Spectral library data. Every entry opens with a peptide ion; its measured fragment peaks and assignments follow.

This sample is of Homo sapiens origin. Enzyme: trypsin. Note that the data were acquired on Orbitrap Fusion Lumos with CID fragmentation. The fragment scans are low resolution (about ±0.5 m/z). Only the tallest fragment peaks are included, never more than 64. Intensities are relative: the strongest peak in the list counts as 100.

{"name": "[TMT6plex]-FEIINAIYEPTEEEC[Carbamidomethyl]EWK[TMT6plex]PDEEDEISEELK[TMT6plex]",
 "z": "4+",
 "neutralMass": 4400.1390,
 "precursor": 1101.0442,
 "mz_values": [376.27,459.36,489.37,516.01,618.40,619.31,709.99,715.32,732.51,747.42,828.34,829.46,831.56,832.59,834.48,835.52,875.44,914.46,915.27,917.52,918.50,1010.36,1011.22,1021.54,1027.52,1030.63,1031.64,1070.56,1125.07,1173.44,1174.64,1190.32,1191.72,1192.66,1193.68,1194.74,1248.16,1286.51,1287.50,1296.25,1305.51,1322.69,1323.72,1324.70,1343.16,1344.36,1353.40,1361.35,1362.20,1371.02,1371.66,1372.30,1373.18,1377.33,1418.55,1499.09,1540.51,1541.25,1605.90,1661.77,1662.79,1663.77,1686.97,1785.54],
 "intensity_values": [15,7,10,8,8,5,5,5,4,8,6,5,20,8,23,11,5,32,8,12,6,33,8,9,25,23,12,8,6,7,5,18,7,12,18,11,7,7,5,5,12,32,21,9,33,4,9,6,8,100,53,19,5,5,5,4,9,11,6,16,15,9,5,8],
 "ann": ["y1","","y2","b7(2+)","y3","","","","b4","y4","","","y12(2+)","","y5","y5 M+1","y17(3+)","","","b6","b6 M+1","y13(2+)","","","y21(3+)","b7","b7 M+1","","","","","","y8","","b8","b8 M+1","","","","","","b9","b9 M+1","","","","","","","b18(2+)","","","","","","","y21(2+)","b21(2+)","b22(2+)","y12","y12 M+1","","",""]}
Reliability: 0.99